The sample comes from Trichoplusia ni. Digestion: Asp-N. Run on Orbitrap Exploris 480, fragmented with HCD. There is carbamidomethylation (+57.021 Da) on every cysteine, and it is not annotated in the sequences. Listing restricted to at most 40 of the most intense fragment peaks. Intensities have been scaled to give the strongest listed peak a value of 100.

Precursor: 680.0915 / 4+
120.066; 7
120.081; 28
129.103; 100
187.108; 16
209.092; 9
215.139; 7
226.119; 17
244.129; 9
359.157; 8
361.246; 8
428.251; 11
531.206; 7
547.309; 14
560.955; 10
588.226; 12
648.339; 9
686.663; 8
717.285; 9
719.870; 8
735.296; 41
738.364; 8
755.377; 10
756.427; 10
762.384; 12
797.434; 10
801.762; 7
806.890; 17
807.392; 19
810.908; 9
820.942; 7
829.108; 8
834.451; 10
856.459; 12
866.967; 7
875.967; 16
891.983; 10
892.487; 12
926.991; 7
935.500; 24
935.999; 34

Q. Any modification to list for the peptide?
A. Yes, the peptide bears deamidation on N5.

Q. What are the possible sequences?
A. DKDGN[Deamidated]GFISAAELRHVMTNLGEKLT
Probability correct: 0.95
Not ruled out: none

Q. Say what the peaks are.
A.
  120.066 y_1
  361.246 y_3
  547.309 y_5
  756.427 y_13^2
  820.942 y_14^2
  856.459 y_15^2
  891.983 y_16^2
  935.500 y_17^2
  244.129 b_2
  359.157 b_3
  531.206 b_5
  588.226 b_6
  735.296 b_7
  738.364 b_14^2
  806.890 b_15^2
  686.663 b_19^3
  215.139 y_2-18
  926.991 y_17-17^2
  226.119 b_2-18
  717.285 b_7-18
  428.251 int(LGEK)
  120.081 imm. F
  807.392 b_15^2 isotope
  892.487 y_16^2 isotope
  935.999 y_17^2 isotope